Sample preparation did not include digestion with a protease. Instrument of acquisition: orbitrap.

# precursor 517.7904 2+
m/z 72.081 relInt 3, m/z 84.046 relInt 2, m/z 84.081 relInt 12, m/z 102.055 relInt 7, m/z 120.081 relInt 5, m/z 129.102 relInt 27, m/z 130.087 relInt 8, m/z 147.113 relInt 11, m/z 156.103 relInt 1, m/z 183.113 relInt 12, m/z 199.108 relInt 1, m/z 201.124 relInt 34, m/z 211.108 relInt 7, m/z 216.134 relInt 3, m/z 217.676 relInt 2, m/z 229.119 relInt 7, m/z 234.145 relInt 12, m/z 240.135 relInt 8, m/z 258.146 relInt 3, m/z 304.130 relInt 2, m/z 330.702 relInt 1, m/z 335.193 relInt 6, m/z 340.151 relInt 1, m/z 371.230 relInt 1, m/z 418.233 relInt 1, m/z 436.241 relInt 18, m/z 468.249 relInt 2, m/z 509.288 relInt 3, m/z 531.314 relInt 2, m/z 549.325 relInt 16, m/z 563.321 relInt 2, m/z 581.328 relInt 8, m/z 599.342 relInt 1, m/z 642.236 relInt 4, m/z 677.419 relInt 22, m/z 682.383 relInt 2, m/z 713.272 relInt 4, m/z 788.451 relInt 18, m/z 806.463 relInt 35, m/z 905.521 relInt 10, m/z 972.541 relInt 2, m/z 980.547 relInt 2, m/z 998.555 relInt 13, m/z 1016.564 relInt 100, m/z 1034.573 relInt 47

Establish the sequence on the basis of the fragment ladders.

Neutral mass 1033.566 Da (precursor m/z 517.7904, 2+).

The y-ion series, read from the C-terminus, with a start of 19.018 (water plus a proton):
y1 147.113: +128.095 = K
y2 234.145: +87.032 = S
y3 335.193: +101.048 = T
y4 436.241: +101.048 = T
y5 549.325: +113.084 = L/I
y6 677.419: +128.094 = K
y7 806.463: +129.044 = E
MH+ - last y ion: 228.11 = tentatively D + L/I, or E + V, or M + P, order unknown

b-ion series, N-terminus onward, starting at 1.007 (a proton):
b2 229.119: +228.112 = tentatively D + L/I, or E + V, or M + P, order unknown
b(n) 599.342: +370.223 = residues left unassigned

Result: <228.112>EKLTTSK, incomplete where a mass is shown. I and L are not distinguished.

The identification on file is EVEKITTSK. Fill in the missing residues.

EV weighs 228.111, for the gap of 228.112.
Peptide mass: 1033.566 Da (calculated).

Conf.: 99%
Labelled peaks: 72.081 is immonium V, 84.046 is immonium E-H2O, 84.081 is immonium K-NH3, 102.055 is a1, 129.102 is y1-H2O, 130.087 is y1-NH3, 147.113 is y1, 201.124 is a2, 211.108 is b2-H2O, 216.134 is y2-H2O, 229.119 is b2, 234.145 is y2, 240.135 is internal EK-H2O, 258.146 is internal EK, 330.702 is y6-NH3++, 335.193 is y3, 340.151 is b3-H2O, 371.230 is internal EKI, 418.233 is y4-H2O, 436.241 is y4, 468.249 is b4-H2O, 531.314 is y5-H2O, 549.325 is y5, 581.328 is b5-H2O, 599.342 is b5, 677.419 is y6, 682.383 is b6-H2O, 788.451 is y7-H2O, 806.463 is y7, 1034.573 is p